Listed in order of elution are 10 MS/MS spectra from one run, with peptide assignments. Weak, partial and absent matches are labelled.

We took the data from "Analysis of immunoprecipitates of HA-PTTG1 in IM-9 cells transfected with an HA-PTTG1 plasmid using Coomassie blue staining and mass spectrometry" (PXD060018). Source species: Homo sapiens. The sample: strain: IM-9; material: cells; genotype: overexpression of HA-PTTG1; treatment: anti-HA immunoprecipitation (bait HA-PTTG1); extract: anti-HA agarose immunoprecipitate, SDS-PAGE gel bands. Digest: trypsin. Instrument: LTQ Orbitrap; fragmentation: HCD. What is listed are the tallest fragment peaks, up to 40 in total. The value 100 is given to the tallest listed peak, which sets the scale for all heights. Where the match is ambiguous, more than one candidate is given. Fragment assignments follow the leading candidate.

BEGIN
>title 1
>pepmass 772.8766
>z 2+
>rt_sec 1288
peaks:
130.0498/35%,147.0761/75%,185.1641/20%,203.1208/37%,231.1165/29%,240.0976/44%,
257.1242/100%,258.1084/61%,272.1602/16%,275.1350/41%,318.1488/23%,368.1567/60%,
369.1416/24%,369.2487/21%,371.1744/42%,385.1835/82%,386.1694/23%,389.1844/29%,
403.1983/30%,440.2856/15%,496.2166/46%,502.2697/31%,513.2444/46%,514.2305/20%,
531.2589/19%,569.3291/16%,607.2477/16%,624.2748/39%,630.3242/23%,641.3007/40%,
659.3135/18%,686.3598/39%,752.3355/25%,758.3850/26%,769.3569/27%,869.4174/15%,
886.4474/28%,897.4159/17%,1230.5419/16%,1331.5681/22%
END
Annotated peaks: y1+ = 147.0761 | y2+ = 275.1350 | y3+ = 403.1983 | y4+ = 531.2589 | y5+ = 659.3135 | b2+ = 231.1165 | b3+ = 318.1488 | b4+ = 389.1844 | b5+ = 502.2697 | b6+ = 630.3242 | b7+ = 758.3850 | b8+ = 886.4474 | y1-NH3+ = 130.0498 | y2-H2O+ = 257.1242 | y2-NH3+ = 258.1084 | y3-H2O+ = 385.1835 | y3-NH3+ = 386.1694 | y4-H2O+ = 513.2444 | y4-NH3+ = 514.2305 | b4-H2O+ = 371.1744 | b8-NH3+ = 869.4174 | a2+ = 203.1208 | internal SAL = 272.1602
Hits:
#1 MVSALQQQQQQQQ | 99%

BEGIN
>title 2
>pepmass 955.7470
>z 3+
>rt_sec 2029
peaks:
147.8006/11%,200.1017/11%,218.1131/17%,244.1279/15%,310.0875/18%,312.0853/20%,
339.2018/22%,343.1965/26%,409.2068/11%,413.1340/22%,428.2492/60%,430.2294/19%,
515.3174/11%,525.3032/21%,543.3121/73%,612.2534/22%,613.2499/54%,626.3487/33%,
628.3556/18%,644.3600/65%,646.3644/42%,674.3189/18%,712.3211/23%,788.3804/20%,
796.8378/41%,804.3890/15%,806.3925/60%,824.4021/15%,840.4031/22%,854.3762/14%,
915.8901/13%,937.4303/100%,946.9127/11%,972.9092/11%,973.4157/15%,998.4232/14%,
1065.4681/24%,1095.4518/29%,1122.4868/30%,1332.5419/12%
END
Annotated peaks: y10+ = 854.3762 | y13+ = 1065.4681 | y14+ = 1122.4868 | y21++ = 915.8901 | y23++ = 972.9092 | y25++ = 1095.4518 | y23++ 13C = 973.4157
Hits:
#1 GNFGGSRNMGGPYGGGNYGPGGSGGSGGYGGR | 60%

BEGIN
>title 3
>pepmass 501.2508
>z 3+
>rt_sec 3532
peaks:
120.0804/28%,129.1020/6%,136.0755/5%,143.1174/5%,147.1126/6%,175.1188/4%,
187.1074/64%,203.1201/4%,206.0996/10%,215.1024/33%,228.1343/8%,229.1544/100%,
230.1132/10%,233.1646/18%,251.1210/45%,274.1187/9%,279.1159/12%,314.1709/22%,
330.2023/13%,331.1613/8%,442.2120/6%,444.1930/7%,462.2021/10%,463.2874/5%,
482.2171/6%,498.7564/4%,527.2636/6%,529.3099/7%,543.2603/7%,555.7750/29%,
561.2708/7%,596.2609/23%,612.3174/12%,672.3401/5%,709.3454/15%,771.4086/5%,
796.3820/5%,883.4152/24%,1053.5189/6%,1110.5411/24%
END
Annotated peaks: y1+ = 147.1126 | y4+ = 463.2874 | y6+ = 796.3820 | y7+ = 883.4152 | y7++ = 442.2120 | y8++ = 498.7564 | y9+ = 1053.5189 | y9++ = 527.2636 | y10+ = 1110.5411 | y10++ = 555.7750 | y11++ = 612.3174 | b2+ = 279.1159 | y1-H2O+ = 129.1020 | a2+ = 251.1210 | internal IGG = 228.1343 | imm F = 120.0804
Hits:
#1 MFIGGLSW(+31.99)DTSKK | 90%

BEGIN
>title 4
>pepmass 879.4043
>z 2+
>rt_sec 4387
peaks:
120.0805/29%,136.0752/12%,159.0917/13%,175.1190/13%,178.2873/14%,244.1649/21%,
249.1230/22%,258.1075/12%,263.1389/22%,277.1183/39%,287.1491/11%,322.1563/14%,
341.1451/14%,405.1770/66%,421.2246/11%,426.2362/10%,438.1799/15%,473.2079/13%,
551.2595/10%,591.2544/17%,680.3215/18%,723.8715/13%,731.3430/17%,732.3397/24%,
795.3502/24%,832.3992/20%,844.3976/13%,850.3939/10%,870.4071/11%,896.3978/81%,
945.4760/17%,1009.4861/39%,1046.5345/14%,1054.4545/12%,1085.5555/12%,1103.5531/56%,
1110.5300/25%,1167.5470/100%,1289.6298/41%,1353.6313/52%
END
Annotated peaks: y1+ = 175.1190 | y2+ = 322.1563 | y3+ = 421.2246 | y5+ = 680.3215 | y6+ = 795.3502 | y7+ = 896.3978 | y8+ = 1009.4861 | y9+ = 1110.5300 | y10+ = 1167.5470 | y11+ = 1353.6313 | b2+ = 277.1183 | b3+ = 405.1770 | b4+ = 591.2544 | y7-CH4SO+ = 832.3992 | y9-CH4SO+ = 1046.5345 | y10-CH4SO+ = 1103.5531 | y11-CH4SO+ = 1289.6298 | y12-H2O++ = 732.3397 | b7-H2O+ = 844.3976 | a2+ = 249.1230 | precursor-H2O++ = 870.4071 | internal EQ = 258.1075 | imm F = 120.0805 | imm W = 159.0917
Hits:
#1 FEQWGTLTDC(+57.02)VVM(+15.99)R | 99%

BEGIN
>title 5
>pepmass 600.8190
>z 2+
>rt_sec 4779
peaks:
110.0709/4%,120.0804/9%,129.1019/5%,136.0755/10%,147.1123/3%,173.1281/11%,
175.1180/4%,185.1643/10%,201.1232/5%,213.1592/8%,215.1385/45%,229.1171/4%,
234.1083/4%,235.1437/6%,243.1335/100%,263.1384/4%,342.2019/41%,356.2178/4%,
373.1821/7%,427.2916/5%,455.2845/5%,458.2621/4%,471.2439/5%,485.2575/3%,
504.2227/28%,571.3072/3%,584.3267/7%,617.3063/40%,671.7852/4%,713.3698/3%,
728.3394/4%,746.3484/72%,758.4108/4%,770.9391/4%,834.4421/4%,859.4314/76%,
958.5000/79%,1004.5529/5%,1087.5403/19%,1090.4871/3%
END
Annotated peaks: y1+ = 175.1180 | y3+ = 373.1821 | y4+ = 504.2227 | y5+ = 617.3063 | y6+ = 746.3484 | y7+ = 859.4314 | y8+ = 958.5000 | y9+ = 1087.5403 | b2+ = 243.1335 | b3+ = 342.2019 | b4+ = 455.2845 | b5+ = 584.3267 | y6-H2O+ = 728.3394 | y8-NH3++ = 471.2439 | a2+ = 215.1385 | a4+ = 427.2916 | internal VI-CO = 185.1643 | internal EV-CO = 201.1232 | internal VI = 213.1592 | internal EV = 229.1171 | internal IEI = 356.2178
Hits:
#1 IEVIEIMTD(-18.01)R | 60%
#2 IEVIEIMT(-18.01)DR | 30%
The doubt is over which residue is modified.

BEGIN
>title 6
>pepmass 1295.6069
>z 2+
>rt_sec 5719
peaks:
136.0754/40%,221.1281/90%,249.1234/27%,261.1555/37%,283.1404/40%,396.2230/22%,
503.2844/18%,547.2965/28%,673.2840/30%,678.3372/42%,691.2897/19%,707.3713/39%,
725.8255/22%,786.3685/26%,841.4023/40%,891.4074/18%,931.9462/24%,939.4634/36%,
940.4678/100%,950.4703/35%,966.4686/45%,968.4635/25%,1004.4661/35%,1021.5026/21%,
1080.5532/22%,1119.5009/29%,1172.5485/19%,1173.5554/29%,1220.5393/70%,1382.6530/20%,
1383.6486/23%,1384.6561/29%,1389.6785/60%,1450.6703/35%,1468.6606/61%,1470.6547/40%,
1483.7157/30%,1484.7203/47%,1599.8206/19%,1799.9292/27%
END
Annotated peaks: y3+ = 261.1555 | y5+ = 503.2844 | y7+ = 707.3713 | y9+ = 966.4686 | y18++ = 939.4634 | imm Y = 136.0754
Hits:
#1 SC(+57.02)KSSYPGQITGNMIC(+57.02)VGFLEGGK | 60%

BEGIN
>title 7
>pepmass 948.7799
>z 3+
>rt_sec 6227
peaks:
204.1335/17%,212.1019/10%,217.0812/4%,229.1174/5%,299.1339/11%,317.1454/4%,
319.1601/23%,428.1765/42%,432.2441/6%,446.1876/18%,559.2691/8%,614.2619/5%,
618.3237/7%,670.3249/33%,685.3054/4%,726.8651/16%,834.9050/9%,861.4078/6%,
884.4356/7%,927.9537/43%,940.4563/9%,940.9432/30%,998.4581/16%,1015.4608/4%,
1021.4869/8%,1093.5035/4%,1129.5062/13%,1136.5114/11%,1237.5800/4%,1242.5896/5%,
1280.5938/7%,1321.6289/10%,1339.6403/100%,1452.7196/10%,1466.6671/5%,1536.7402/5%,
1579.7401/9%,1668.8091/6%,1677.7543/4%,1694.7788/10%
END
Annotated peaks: none made
Hits: unassigned

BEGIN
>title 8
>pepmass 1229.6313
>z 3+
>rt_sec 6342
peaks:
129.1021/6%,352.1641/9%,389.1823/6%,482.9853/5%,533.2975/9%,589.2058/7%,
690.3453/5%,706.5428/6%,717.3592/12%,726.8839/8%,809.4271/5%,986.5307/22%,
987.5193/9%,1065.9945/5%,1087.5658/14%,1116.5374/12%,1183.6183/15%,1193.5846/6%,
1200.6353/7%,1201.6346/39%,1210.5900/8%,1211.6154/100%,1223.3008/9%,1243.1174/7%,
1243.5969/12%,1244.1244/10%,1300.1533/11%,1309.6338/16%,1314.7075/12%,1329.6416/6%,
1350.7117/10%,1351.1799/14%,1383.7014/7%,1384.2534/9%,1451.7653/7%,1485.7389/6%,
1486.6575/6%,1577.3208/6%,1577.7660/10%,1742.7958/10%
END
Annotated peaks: y5+ = 533.2975 | y9+ = 986.5307 | y10+ = 1087.5658 | y12+ = 1314.7075 | y13+ = 1451.7653 | b7+ = 717.3592 | b23++ = 1243.1174 | y11-NH3+ = 1183.6183 | precursor-NH3+++ = 1223.3008
Hits:
#1 LASASTWSDGGSVRPSYWLVLHNLTPQIDGSTLR with an M+2 precursor | 60%

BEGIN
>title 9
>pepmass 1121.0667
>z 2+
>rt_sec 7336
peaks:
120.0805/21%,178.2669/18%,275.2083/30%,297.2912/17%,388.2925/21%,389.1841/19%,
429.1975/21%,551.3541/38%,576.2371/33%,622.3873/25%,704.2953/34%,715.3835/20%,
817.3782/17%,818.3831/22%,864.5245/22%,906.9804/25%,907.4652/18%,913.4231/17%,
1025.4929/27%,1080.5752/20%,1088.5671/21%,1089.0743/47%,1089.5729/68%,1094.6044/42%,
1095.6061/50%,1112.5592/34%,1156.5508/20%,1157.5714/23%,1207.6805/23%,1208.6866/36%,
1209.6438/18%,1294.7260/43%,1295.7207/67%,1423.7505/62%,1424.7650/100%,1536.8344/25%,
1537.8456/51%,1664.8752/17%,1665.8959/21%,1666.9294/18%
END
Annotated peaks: none made
Hits: unidentified

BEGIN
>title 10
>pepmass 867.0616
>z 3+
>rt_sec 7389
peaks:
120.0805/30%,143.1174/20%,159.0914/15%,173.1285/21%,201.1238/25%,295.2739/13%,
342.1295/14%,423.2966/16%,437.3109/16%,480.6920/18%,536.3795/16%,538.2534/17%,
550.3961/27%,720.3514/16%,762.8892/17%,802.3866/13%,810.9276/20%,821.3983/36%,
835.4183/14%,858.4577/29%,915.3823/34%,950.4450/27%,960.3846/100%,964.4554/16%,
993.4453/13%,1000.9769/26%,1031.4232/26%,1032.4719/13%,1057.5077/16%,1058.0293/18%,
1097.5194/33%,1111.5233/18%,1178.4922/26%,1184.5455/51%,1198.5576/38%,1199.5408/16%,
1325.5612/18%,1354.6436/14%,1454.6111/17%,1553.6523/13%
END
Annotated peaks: y7+ = 960.3846 | y7++ = 480.6920 | y8+ = 1031.4232 | y9+ = 1178.4922 | y10+ = 1325.5612 | y11+ = 1454.6111 | b2+ = 201.1238 | a2+ = 173.1285 | imm F = 120.0805 | imm W = 159.0914
Hits:
#1 ISDTGSAGLMLVEFFAPW(+15.99)C(+57.02)GHC(+57.02)K | 25%
#2 ISDTGSAGLMLVEFFAP(+15.99)WC(+57.02)GHC(+57.02)K | 10%
#3 ISDTGSAGLMLVEFFAPWC(+57.02)GH(+15.99)C(+57.02)K | 5%
The doubt is over which residue is modified.